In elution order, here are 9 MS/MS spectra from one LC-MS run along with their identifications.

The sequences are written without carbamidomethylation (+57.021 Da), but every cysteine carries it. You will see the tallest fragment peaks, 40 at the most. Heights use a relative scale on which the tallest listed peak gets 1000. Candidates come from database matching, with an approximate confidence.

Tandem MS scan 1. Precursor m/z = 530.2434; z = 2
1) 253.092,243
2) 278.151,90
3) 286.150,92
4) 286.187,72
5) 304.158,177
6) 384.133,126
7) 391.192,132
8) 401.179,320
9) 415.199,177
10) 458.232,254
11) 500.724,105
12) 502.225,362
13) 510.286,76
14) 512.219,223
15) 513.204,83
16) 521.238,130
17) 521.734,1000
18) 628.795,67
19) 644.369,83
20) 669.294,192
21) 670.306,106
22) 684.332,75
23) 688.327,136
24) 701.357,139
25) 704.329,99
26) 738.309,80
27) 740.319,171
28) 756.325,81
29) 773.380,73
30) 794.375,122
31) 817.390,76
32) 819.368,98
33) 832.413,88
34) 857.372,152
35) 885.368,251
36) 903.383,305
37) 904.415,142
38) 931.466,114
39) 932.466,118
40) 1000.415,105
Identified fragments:
304.158  y(2) +ER
391.192  y(3) +S
740.319  y(6) +GYE
903.383  y(7) +Y
669.294  b(5)
756.325  b(6) +S
885.368  b(7) +E
286.150  y(2)-H2O
502.225  y(4)-H2O
738.309  b(6)-H2O
857.372  a(7)
521.238  prec-H2O++
521.734  prec-NH3++
Match: RYGYESER - 90%
Mass error: -5.5 ppm; Cleavages seen: 5 of 7; Measured neutral mass: 1058.472 Da; Residues the ladder does not order: G3-E5

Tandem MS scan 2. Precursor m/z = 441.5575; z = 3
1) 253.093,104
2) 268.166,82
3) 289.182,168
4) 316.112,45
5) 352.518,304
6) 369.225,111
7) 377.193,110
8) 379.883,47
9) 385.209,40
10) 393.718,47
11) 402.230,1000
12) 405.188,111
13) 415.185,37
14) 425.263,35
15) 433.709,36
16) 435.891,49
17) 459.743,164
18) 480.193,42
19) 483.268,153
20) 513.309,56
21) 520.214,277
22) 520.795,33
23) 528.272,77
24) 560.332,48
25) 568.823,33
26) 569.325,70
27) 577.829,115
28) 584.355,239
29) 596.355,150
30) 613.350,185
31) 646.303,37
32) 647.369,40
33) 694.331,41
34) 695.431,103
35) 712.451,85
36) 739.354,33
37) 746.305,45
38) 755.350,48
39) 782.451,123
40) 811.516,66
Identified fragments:
289.182  y(4)++
402.230  y(6)++ +PE
459.743  y(7)++ +D
528.272  y(8)++ +H
352.518  y(8)+++
405.188  b(4)
520.214  b(5) +D
746.305  b(7) +PE
560.332  y(4)-NH3
393.718  y(6)-NH3++
377.193  a(4)
253.093  internal-HD
Match: (pyro)-QGVHDPEFVRR - 90%
Mass error: -1.6 ppm; Cleavages seen: 4 of 10; Measured neutral mass: 1321.651 Da; Residues the ladder does not order: Q1-V3, P6-E7, F8-R11
Likely also present: VAEDVVKPALQR, 3+, precursor 442.26. Ions: b(4) 415.185, y(5) 584.355, y(6) 712.451, y(7) 811.516

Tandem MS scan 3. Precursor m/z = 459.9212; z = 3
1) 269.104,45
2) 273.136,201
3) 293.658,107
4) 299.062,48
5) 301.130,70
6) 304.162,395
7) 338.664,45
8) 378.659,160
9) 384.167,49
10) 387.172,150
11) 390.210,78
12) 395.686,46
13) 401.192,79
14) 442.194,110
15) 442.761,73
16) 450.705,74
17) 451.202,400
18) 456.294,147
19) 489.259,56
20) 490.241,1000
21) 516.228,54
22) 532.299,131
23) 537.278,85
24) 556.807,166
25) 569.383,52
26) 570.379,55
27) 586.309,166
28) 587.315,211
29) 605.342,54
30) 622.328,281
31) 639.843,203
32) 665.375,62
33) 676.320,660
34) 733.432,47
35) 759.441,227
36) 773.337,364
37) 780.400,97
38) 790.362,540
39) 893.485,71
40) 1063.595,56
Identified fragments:
390.210  y(4)
537.278  y(5) +F
665.375  y(6) +K
780.400  y(7) +D
893.485  y(8) +L
1063.595  y(10) +GL
532.299  y(10)++
639.843  y(12)++ +SQ
Match: VSQGLLDKFGSAR - 90%
Mass error: +0.4 ppm; Cleavages seen: 7 of 12; Measured neutral mass: 1376.742 Da; Residues the ladder does not order: S2-Q3, G4-L5, G10-R13

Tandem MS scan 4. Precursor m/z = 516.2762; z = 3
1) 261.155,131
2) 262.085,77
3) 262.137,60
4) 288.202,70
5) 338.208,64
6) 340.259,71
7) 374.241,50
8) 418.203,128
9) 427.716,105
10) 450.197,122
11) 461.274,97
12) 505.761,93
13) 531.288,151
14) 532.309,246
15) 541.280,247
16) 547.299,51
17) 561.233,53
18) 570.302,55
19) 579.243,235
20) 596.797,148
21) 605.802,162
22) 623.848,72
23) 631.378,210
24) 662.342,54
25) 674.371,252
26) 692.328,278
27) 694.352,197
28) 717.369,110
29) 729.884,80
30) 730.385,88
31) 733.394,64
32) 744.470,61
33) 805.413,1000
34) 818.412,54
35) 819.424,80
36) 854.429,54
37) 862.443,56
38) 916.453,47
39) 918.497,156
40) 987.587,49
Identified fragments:
261.155  y(3) +GGK
374.241  y(4) +I
461.274  y(5) +S
532.309  y(6) +A
631.378  y(7) +V
744.470  y(8) +I
987.587  y(10) +DK
623.848  y(12)++ +CV
674.371  y(13)++ +T
916.453  b(8)
729.884  y(14)-NH3++
730.385  y(14)-NH3++ 13C
Match: AQTCVDKIVASIGGK - 90%
Mass error: -7.6 ppm; Cleavages seen: 9 of 14; Taxon: Myxococcus xanthus; Measured neutral mass: 1545.807 Da; Residues the ladder does not order: A1-Q2, C4-V5, D6-K7, G13-K15

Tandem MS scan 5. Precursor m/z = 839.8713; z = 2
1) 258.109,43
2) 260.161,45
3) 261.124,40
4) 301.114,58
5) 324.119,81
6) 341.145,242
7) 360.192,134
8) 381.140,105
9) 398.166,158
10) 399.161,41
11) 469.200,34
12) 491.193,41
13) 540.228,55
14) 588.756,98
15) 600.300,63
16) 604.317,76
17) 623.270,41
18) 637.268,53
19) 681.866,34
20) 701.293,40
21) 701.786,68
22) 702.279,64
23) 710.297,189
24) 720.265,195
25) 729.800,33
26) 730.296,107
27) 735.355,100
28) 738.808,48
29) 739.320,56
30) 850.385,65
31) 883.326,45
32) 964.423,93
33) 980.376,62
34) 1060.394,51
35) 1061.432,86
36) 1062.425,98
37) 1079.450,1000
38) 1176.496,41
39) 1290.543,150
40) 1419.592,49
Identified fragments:
260.161  y(3) +GAI
600.300  y(6) +PNE
360.192  b(3) +VPY
604.317  b(5) +PF
735.355  b(6) +M
850.385  b(7) +D
964.423  b(8) +N
1079.450  b(9) +D
1176.496  b(10) +P
1290.543  b(11) +N
1419.592  b(12) +E
1061.432  b(9)-H2O
1062.425  b(9)-NH3
258.109  internal-EGA
261.124  internal-PY
301.114  internal-NEG
341.145  internal-PNE
398.166  internal-PNEG
491.193  internal-PFMD
720.265  internal-PFMDND
Match: VPYPFMDNDPNEGAI - 85%; or PVYPFMDNDPNEGAI - 10%
These differ by one swap of neighbours.
Mass error: -3.8 ppm; Cleavages seen: 9 of 14; Measured neutral mass: 1677.728 Da; Residues the ladder does not order: V1-Y3, P4-F5, G13-I15

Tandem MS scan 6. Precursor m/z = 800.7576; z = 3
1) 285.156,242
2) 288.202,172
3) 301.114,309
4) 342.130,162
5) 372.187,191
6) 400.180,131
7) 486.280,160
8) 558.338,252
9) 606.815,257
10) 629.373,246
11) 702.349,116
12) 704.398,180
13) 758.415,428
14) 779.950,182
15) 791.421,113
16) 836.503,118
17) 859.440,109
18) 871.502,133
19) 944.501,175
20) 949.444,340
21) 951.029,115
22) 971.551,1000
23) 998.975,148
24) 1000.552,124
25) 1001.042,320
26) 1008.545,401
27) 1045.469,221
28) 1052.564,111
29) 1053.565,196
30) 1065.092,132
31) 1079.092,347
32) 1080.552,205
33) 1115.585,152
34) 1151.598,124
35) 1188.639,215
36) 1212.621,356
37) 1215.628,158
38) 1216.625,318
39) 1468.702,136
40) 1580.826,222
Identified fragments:
558.338  y(5)
629.373  y(6) +A
758.415  y(7) +E
871.502  y(8) +I
1000.552  y(9) +E
1115.585  y(10) +D
1212.621  y(11) +P
606.815  y(11)++
1580.826  y(15)
859.440  y(16)++ +H
944.501  y(18)++ +GL
1001.042  y(19)++ +I
1079.092  y(21)++ +GV
285.156  internal-QGV
342.130  internal-PDE
Match: NQGVIGLHPGTIPDEIEAGLNVR with an M+1 precursor - 90%
Cleavages seen: 12 of 22; Measured neutral mass: 2399.251 Da (M+1 peak); Residues the ladder does not order: N1-Q2, G3-V4, G6-L7, P9-I12, G19-R23

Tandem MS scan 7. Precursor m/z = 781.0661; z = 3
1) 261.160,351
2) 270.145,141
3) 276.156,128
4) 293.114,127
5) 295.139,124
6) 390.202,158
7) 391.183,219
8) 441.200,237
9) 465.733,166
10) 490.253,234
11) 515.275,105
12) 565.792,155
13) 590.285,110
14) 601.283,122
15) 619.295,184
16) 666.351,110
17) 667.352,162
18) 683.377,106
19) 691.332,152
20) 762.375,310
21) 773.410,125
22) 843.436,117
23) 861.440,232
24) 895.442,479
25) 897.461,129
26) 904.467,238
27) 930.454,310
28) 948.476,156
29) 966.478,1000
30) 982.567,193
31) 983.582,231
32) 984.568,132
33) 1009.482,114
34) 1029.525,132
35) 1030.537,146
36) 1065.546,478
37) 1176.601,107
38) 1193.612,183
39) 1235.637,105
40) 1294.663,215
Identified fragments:
276.156  y(2) +EK
391.183  y(3) +D
490.253  y(4) +V
619.295  y(5) +E
895.442  y(7) +LY
966.478  y(8) +A
1065.546  y(9) +V
1193.612  y(10) +Q
1294.663  y(11) +T
261.160  b(2) +FL
390.202  b(3) +E
590.285  b(5) +AE
691.332  b(6) +T
762.375  b(7) +A
861.440  b(8) +V
948.476  b(9) +S
601.283  y(5)-H2O
843.436  b(8)-H2O
930.454  b(9)-H2O
1029.525  b(10)-H2O
293.114  internal-YE
1030.537  b(10)-H2O 13C
Match: FLEAETAVSVTQVALYEVDEK - 99%
Mass error: +1.2 ppm; Cleavages seen: 16 of 20; Measured neutral mass: 2340.176 Da; Residues the ladder does not order: F1-L2, A4-E5, L15-Y16, E20-K21

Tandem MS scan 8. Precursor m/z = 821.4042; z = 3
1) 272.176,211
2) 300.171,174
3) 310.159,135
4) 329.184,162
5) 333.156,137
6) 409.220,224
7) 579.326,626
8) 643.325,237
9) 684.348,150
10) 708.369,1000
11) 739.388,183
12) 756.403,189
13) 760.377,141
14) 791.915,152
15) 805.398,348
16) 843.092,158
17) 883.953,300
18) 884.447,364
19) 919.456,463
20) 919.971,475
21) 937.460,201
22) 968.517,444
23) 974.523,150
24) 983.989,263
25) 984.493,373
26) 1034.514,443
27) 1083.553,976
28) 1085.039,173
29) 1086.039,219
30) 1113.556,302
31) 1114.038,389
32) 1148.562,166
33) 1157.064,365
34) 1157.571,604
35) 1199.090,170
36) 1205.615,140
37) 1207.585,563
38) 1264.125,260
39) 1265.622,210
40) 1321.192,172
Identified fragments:
409.220  y(3) +YAR
579.326  y(5) +GL
708.369  y(6) +E
968.517  y(8) +FI
1083.553  y(9) +D
333.156  b(3) +ANF
329.184  internal-LSGA
Match: ANFQDTFLSGANIDFIEGLYAR - 90%
Mass error: -0.3 ppm; Cleavages seen: 6 of 21; Taxon: Myxococcus xanthus; Measured neutral mass: 2461.191 Da; Residues the ladder does not order: A1-F3, Q4-I13, F15-I16, G18-L19, Y20-R22

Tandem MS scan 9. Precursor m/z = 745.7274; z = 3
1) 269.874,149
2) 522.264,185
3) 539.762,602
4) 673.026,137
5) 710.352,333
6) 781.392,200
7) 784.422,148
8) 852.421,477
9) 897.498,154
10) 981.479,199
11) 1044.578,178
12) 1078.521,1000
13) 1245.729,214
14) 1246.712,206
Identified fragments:
522.264  y(4)
710.352  y(6) +ST
781.392  y(7) +A
852.421  y(8) +A
981.479  y(9) +E
1078.521  y(10) +P
539.762  y(10)++
784.422  b(7)
897.498  b(8) +L
1044.578  b(9) +F
Match: SELLNNILFLPEAASTFAER - 90%
Mass error: +0.9 ppm; Cleavages seen: 9 of 19; Measured neutral mass: 2234.160 Da; Residues the ladder does not order: S1-I7, S15-T16, F17-R20

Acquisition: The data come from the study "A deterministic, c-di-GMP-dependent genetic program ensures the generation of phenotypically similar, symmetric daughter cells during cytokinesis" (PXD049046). The biological material was derived from Myxococcus xanthus. Experimental condition: material: cells; treatment: biotin 100 µM and cephalexin 35 µg/ml; time: 4 h; medium: 1% CTT liquid medium; extract: streptavidin enrichment of biotinylated proteins, on-bead tryptic digest. The protease here was trypsin. Spectra were acquired by HCD fragmentation; the instrument was Orbitrap Exploris 480.